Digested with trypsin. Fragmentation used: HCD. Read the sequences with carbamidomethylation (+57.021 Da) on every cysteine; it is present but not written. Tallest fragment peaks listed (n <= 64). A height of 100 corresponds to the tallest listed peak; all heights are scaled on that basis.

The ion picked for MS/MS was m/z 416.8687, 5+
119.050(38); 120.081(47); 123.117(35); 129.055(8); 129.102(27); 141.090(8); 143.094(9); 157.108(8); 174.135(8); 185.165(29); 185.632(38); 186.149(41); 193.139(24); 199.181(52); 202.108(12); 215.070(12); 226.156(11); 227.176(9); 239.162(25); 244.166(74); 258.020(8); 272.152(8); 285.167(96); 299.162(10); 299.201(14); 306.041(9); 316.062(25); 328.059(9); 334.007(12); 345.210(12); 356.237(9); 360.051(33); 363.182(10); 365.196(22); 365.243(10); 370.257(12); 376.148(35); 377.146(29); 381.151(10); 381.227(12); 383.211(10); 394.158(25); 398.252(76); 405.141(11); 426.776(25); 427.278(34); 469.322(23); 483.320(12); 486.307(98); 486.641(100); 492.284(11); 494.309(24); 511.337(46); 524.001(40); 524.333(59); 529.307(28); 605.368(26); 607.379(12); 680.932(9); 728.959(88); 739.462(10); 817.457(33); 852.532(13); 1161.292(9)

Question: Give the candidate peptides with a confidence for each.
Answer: RQILLPFRKPLIIFTPK (99%)

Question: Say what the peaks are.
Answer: Imm-F (120.081), y1-H2O (129.102), y2-H2O (226.156), y2 (244.166), b2 (285.167), y3 (345.210), a3 (370.257), b3-NH3 (381.227), b3 (398.252), y12 3+ (486.307), y12 3+ iso1 (486.641), y4 (492.284), b4-NH3 (494.309), b4 (511.337), y13 3+ (524.001), y13 3+ iso1 (524.333), y5 (605.368), y12 2+ (728.959), internal PFRKPL (739.462)